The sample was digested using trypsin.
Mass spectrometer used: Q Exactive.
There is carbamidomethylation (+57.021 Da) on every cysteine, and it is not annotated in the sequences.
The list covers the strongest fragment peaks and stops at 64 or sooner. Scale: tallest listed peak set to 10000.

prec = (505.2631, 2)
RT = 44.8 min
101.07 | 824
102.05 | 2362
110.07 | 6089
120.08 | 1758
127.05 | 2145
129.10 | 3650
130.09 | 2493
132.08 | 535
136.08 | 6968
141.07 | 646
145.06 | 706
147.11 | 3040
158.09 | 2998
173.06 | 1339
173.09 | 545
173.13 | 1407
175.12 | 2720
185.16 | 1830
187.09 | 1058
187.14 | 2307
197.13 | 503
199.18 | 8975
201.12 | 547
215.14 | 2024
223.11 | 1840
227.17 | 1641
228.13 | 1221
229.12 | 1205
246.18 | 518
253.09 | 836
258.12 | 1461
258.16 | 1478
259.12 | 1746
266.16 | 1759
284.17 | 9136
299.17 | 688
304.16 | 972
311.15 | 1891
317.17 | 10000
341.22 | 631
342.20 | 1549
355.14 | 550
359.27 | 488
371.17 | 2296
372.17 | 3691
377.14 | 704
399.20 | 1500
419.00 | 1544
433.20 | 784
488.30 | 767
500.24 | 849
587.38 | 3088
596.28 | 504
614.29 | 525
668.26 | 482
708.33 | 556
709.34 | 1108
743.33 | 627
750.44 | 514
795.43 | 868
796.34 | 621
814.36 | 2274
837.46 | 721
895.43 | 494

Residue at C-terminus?
That is lysine (K).

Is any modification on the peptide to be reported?
No modifications to list.

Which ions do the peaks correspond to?
147.11 -> y1; 246.18 -> y2; 359.27 -> y3; 488.30 -> y4; 587.38 -> y5; 750.44 -> y6; 837.46 -> y7; 173.06 -> b2; 129.10 -> y1-H2O; 130.09 -> y1-NH3; 145.06 -> a2; 102.05 -> immonium E; 136.08 -> immonium Y

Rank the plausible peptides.
GDSYVELVK, very high